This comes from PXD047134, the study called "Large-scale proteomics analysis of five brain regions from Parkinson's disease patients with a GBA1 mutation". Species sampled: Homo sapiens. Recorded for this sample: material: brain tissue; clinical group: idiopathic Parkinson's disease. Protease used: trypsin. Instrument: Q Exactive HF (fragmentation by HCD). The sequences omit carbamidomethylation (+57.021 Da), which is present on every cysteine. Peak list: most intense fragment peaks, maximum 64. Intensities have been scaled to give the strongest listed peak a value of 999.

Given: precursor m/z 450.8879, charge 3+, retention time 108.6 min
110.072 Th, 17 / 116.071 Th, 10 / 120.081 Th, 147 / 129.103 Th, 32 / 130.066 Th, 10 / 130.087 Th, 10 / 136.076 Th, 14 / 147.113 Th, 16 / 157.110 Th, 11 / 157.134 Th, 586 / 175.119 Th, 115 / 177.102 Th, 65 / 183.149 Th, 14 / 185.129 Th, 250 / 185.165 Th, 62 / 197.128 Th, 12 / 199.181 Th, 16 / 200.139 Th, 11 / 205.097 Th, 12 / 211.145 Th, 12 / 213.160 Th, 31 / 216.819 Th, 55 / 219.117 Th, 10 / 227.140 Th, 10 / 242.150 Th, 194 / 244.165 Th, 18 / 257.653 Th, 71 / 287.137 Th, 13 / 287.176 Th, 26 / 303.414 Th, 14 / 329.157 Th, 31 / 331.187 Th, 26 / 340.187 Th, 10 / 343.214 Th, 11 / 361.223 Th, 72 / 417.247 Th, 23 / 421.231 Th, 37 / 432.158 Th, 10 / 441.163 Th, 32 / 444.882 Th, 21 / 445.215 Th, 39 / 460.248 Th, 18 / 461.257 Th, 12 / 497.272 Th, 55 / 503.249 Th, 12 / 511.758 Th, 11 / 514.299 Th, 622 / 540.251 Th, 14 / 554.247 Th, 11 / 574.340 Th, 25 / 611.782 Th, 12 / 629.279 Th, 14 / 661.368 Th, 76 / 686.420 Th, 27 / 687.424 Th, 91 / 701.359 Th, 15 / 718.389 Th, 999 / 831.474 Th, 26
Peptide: GRDWNVDLIPK + a calcium ion in place of two protons (+37.947 Da) (site open) - possible
Measured neutral mass: 1349.642 Da
Peak annotations: {"y1-H2O": 129.10, "y1-NH3": 130.09, "y1": 147.11, "y2-NH3": 227.14, "y2": 244.17, "b3": 329.16, "b7-H2O++": 432.16, "b7++": 441.16, "p-H2O+++": 444.88, "p-NH3+++": 445.22, "y8++": 511.76, "b9++": 554.25, "b5": 629.28}